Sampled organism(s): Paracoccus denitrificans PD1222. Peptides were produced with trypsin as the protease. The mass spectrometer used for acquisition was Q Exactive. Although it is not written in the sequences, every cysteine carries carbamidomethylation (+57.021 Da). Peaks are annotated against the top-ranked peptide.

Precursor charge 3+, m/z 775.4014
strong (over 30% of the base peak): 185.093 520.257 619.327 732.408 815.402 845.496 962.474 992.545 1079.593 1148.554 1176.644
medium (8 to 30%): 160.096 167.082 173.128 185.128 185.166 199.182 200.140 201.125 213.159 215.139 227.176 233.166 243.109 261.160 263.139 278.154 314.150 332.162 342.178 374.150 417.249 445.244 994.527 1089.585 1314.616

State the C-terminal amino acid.
Lysine, i.e. K.

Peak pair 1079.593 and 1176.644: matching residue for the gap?
gap=97.051; residue=proline (P); residue mass=97.053

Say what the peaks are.
167.082 int. PS-H2O, 173.128 int. SL-CO, 185.093 int. PS, 185.166 int. LV-CO, 199.182 int. LL-CO, 201.125 int. SL, 213.159 int. LV, 215.139 int. LT, 227.176 int. LL, 233.166 int. FL-CO, 243.109 int. NQ, 261.160 int. FL, 278.154 y2, 314.150 int. PSF-H2O, 332.162 int. PSF, 342.178 int. VNQ, 374.150 int. NQM, 445.244 int. PSFL, 520.257 y4, 619.327 y5, 732.408 y6, 815.402 b8, 845.496 y7, 962.474 b9, 1079.593 y9, 1148.554 b10, 1176.644 y10, 1314.616 b12-H2O

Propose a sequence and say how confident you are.
GVSLTGHYFWPSFLLVNQMK [0.99]

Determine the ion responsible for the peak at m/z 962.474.
Identity of m/z 962.474: b9 - the first 9 residues (GVSLTGHYF), charge 1+.

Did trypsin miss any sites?
Missed cleavages: none.